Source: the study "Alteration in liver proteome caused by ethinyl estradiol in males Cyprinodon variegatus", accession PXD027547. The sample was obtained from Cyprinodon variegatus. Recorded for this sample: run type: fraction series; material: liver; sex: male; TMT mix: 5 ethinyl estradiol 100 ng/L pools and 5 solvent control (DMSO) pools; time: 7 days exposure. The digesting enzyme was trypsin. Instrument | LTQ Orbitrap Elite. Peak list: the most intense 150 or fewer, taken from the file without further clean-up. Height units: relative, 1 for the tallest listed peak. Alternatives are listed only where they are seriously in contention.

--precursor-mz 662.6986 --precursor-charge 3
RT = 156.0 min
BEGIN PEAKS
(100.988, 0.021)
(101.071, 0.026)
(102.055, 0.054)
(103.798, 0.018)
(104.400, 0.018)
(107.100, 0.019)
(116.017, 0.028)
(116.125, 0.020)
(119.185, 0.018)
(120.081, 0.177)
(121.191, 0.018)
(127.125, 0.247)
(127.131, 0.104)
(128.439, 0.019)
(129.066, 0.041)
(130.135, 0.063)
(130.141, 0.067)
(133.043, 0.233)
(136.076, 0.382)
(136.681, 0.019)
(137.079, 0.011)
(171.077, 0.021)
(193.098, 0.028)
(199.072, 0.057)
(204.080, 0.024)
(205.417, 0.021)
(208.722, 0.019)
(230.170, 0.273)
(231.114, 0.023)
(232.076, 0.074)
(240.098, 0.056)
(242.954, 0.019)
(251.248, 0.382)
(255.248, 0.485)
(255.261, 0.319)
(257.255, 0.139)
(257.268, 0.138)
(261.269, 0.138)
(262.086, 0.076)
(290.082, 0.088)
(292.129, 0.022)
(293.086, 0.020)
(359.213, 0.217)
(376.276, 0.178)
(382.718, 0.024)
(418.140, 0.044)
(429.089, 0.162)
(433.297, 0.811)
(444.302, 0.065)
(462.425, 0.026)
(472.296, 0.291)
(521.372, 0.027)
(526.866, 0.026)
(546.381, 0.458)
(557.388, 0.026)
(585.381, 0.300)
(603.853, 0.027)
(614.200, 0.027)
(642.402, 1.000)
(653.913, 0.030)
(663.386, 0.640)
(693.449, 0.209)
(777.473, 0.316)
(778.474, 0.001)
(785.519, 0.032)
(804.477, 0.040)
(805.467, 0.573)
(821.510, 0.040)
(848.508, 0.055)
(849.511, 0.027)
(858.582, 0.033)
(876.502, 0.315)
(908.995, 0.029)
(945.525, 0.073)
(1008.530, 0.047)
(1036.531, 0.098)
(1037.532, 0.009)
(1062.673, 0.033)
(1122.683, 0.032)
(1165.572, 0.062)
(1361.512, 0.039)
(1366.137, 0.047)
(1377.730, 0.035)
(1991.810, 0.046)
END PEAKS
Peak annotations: 376.276: y1, 433.297: y2, 546.381: y3, 693.449: y4, 821.510: y5, 359.213: b1, 472.296: b2, 585.381: b3, 642.402: b4, 805.467: b5, 876.502: b6, 1036.531: b7, 1165.572: b8, 804.477: y5-17, 444.302: a2, 557.388: a3, 777.473: a5, 848.508: a6, 204.080: int. AC(+57.02)-28, 232.076: int. AC(+57.02), 262.086: int. C(+57.02)E-28, 290.082: int. C(+57.02)E, 292.129: int. GYA, 418.140: int. C(+57.02)EQ, 101.071: immonium Q, 102.055: immonium E, 120.081: immonium F, 133.043: immonium C(cam), 136.076: immonium Y, 230.170: intact tag, 127.125: reporter, 127.131: reporter, 130.135: reporter, 130.141: reporter, 137.079: immonium Y 13C, 778.474: a5 13C, 849.511: a6 13C, 1037.532: b7 13C
ID: (+229.16)-ELLGYAC(+57.02)EQFLGK(+229.16) [0.99]
Mods: a TMT 6/10/11-plex tag on the N-terminus, carbamidomethylation on C7 and a TMT 6/10/11-plex tag on K13
Elemental formula: C85[13C]8H146N18[15N]2O25S
Calculated mass: 1985.0698 Da
Backbone bonds with an ion: 12 of 12
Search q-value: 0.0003
From protein: Flotillin (FLOT2, A0A3Q2CZG6)
Position in protein: 82-94
Measured neutral mass: 1985.074 Da